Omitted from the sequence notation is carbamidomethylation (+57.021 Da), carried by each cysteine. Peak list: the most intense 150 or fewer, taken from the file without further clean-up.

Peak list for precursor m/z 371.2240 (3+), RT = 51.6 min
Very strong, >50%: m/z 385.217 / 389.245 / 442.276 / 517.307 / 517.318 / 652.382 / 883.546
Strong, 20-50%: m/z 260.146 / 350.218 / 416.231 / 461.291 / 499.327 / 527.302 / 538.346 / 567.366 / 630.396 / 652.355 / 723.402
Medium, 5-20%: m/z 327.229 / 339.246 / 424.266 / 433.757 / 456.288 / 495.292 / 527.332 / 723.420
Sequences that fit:
1. DIRPLGAITR | 99%
Mods: none
Monoisotopic mass: 1110.6509 Da
Cleavages seen: 6 of 9
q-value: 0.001
Neutral mass: 1110.650 Da
Fragment matches: 389.245 = y3 | 517.307 = y5 | 630.396 = y6 | 883.546 = y8 | 442.276 = y8^2 | 385.217 = b3 | 652.382 = b6 | 723.420 = b7 | 433.757 = y8-NH3^2 | 424.266 = internal RPLG

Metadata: Digest: trypsin. Note that the instrument was timsTOF HT.